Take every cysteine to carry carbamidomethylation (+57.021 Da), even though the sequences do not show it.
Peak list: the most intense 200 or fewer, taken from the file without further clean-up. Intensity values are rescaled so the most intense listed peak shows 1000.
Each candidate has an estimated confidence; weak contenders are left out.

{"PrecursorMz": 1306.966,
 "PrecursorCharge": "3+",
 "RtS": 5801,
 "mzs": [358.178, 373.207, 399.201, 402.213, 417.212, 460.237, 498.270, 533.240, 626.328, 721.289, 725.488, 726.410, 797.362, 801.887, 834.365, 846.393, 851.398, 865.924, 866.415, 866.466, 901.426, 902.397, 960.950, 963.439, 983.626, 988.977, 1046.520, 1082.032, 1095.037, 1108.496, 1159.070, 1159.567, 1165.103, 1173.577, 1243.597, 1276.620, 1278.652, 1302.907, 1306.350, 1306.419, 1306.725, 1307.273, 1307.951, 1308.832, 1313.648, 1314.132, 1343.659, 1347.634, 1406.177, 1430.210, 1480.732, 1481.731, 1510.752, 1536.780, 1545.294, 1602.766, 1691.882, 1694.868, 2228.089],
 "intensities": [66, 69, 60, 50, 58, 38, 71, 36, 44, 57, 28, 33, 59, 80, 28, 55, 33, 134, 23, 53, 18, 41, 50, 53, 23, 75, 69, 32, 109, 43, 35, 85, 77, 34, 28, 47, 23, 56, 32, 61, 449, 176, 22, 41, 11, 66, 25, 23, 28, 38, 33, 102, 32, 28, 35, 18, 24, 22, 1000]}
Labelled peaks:
373.207  y3
460.237  y4
1276.620  y10
1347.634  y11
1602.766  y14
801.887  y14 2+
865.924  y15 2+
2228.089  y20
1406.177  y26 2+
1108.496  b9
498.270  internal PMGLV
626.328  internal PMGLVQ
Possible sequences:
- ITDTECLQFGAEQVVPMGLVQPASAVIYDYYSPEK (60%)
- other (40%)

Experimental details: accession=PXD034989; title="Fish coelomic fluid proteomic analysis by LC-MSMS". Digest: trypsin. Which instrument? timsTOF Pro.